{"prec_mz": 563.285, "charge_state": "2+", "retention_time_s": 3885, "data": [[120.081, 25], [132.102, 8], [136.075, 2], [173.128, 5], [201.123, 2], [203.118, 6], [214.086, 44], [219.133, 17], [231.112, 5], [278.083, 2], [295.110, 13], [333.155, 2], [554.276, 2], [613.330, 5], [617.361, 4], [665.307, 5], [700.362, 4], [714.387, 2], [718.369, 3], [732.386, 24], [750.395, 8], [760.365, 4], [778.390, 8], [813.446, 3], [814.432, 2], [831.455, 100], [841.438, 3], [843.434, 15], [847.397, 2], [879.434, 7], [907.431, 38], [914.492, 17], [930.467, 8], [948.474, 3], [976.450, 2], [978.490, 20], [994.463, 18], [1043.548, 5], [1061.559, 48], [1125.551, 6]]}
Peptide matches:
1. FM[Oxidation]VDRLESL (confidence 0.99)
Mods: oxidation on M2; Formula: C49H80N12O16S; Backbone bonds with an ion: 8 of 8; Protein match: Maspardin (SPG21, Q9NZD8); Residues: 183-191; Precursor neutral mass: 1124.555 Da
Matched peaks:
y7+: 831.455
b7+: 907.431
F immonium: 120.081
y6+: 732.386
y8+: 978.490
b8+: 994.463
y2+: 219.133
y8-CH4SO+: 914.492
b7-CH4SO+: 843.434
b2+: 295.110
b8-CH4SO+: 930.467
a6+: 750.395
b6+: 778.390
y1+: 132.102
a7+: 879.434
parent+: 1125.551
b2-CH4SO+: 231.112
b5+: 665.307
y5+: 617.361
y7-H2O+: 813.446
b8-H2O+: 976.450
b6-CH4SO+: 714.387
parent-H2O++: 554.276
y7-NH3+: 814.432
y2-H2O+: 201.123
b5++: 333.155

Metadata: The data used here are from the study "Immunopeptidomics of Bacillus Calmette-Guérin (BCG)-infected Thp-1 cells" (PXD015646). Conditions of this sample: organism: Homo sapiens infected with Mycobacterium bovis BCG; strain: THP-1; material: macrophage-like cells (PMA-differentiated); treatment: infection with BCG-GFP; extract: HLA class I-bound peptides (W6/32 immunoprecipitation); fraction: pooled odd HPLC fractions. Keep in mind that nobody digested this sample with a protease before measuring it. MS used: Orbitrap Fusion Lumos.